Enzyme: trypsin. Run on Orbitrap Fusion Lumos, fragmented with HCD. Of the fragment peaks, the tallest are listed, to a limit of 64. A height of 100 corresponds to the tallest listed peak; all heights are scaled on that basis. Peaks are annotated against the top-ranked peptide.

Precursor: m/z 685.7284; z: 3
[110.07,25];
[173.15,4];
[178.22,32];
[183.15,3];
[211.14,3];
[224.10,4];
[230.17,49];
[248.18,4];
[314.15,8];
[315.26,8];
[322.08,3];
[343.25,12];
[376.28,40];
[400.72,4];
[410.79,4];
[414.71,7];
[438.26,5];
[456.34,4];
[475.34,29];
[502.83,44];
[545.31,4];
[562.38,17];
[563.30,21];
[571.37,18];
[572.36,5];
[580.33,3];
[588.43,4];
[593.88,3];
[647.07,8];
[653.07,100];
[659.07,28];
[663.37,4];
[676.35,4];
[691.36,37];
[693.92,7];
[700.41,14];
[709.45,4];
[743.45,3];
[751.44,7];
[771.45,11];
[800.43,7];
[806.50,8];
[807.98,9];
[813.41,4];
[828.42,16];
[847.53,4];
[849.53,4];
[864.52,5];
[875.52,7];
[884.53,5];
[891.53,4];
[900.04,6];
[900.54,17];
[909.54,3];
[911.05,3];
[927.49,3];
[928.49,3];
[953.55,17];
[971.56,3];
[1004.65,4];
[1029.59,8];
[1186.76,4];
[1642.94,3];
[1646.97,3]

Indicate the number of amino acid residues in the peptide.
It has 12 residues.

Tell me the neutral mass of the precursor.
A neutral mass of 2054.163 Da follows from (m/z − 1.00728) × 3.

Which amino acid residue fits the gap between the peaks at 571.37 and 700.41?
The interval measures 129.04 and matches glutamate (E), residue mass 129.04.

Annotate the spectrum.
230.17 [cleaved tag] | 315.26 [a1] | 343.25 [b1] | 376.28 [y1] | 410.79 [y3++] | 456.34 [b2] | 502.83 [y5++] | 571.37 [b3] | 593.88 [y7-H3PO4++] | 653.07 [precursor-H3PO4+++] | 693.92 [y9-H3PO4++] | 700.41 [b4] | 743.45 [a5] | 751.44 [y10-H3PO4++] | 771.45 [b5] | 800.43 [y10++] | 807.98 [y11-H3PO4++] | 884.53 [b6] | 953.55 [b7-H3PO4] | 1004.65 [y5] | 1186.76 [y7-H3PO4]

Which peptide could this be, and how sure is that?
(tmt)-LLDEALS(ph)PSSK(tmt)K(tmt) - 99%

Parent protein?
Chromosome alignment-maintaining phosphoprotein 1 (Champ1, Q8K327), residues 597 to 608.

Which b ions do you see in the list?
b1, b2, b3, b4, b5 and b6.